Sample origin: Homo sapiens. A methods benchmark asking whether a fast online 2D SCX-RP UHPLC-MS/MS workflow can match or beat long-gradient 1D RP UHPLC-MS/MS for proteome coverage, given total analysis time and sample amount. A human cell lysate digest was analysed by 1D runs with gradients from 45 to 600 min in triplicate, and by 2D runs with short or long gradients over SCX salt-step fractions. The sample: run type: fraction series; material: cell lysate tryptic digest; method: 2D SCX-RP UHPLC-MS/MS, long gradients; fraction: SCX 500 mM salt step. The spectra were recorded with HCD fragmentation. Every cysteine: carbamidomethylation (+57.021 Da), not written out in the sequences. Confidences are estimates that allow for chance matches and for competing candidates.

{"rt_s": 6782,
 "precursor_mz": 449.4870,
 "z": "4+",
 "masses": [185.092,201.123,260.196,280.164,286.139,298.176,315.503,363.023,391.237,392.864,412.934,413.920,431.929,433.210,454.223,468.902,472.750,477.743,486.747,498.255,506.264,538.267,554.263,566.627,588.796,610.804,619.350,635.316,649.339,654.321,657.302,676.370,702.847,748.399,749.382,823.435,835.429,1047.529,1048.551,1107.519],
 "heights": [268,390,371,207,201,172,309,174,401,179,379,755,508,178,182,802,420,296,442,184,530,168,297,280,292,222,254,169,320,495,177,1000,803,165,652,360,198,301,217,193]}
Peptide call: PSLAEHLSHFGIDMLK
Probability correct: 99%
Theoretical neutral mass: 1793.9134 Da | Precursor error: +3.0 ppm | Matched intensity: 68% | Bond coverage: 13 of 15
Annotation:
b2	185.092
SL internal	201.123
y2	260.196
b3-H2O	280.164
GID internal	286.139
b3	298.176
y3	391.237
b11+++	392.864
FGID internal	433.210
b13+++	468.902
b9-H2O++	477.743
b9++	486.747
b5	498.255
y4	506.264
y15+++	566.627
b11++	588.796
y5	619.350
b6	635.316
y11++	649.339
y6	676.370
b13++	702.847
b7	748.399
y13++	749.382
y7	823.435
b8	835.429
y9	1047.529